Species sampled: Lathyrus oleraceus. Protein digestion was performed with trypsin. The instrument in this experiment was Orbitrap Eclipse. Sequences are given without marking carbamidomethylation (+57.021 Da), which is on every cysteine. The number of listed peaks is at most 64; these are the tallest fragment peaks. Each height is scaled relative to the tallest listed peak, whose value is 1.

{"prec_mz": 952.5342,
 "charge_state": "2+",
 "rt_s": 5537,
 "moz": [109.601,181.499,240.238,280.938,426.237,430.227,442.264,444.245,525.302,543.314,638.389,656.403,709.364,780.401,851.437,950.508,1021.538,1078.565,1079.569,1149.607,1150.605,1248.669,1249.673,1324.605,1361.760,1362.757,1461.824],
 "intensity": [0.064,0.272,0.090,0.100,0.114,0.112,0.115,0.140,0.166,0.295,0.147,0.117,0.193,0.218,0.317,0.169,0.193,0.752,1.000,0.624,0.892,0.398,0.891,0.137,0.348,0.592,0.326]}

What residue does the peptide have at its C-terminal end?
Arginine, written R.

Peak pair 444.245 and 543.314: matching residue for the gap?
The gap equals 99.069 and corresponds to valine (V), which has a residue mass of 99.068.

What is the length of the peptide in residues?
21 residues.

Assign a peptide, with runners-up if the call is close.
1) LATSAVIVAGAVAAGYGLGSR: secure, 99%

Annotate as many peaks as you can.
b5-H2O+ = 426.237, b5+ = 444.245, b6-H2O+ = 525.302, b6+ = 543.314, b7-H2O+ = 638.389, b7+ = 656.403, y7+ = 709.364, y8+ = 780.401, y9+ = 851.437, y10+ = 950.508, y11+ = 1021.538, y12+ = 1078.565, y12+ 13C = 1079.569, y13+ = 1149.607, y14+ = 1248.669, y15+ = 1361.760